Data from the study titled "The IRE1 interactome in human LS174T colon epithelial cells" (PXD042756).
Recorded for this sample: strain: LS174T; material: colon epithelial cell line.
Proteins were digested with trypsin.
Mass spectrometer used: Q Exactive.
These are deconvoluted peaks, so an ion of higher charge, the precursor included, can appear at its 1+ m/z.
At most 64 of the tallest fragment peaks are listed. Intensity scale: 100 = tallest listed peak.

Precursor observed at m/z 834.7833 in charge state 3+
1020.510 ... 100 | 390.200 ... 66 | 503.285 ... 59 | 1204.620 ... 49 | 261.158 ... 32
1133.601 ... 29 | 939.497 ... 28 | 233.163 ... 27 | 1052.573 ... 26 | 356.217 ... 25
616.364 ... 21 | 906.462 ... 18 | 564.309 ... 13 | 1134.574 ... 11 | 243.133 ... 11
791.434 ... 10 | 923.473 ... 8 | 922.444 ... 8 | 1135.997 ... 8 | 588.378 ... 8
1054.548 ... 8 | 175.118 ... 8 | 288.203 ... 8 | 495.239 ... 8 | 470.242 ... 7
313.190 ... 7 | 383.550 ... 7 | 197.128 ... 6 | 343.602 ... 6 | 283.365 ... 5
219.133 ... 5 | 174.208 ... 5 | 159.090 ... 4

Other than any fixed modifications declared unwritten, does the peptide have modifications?
No, nothing to report.

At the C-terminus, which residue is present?
The residue is arginine (R).

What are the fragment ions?
175.12 y1, 233.16 LF-CO internal, 243.13 EI internal, 261.16 LF internal, 288.20 y2, 313.19 b3, 390.20 FEI internal, 564.31 y4, 791.43 y6, 906.46 y7, 939.50 b9, 1020.51 y8, 1052.57 b10, 1133.60 y9, 1204.62 y10

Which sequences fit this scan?
LAQAENLQALFVALNDQVFEIR (confident, 99%)

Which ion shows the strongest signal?
m/z 1020.510 corresponds to y8, i.e. the last 8 residues (NDQVFEIR), charge 1+.

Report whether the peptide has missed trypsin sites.
Missed sites: 0.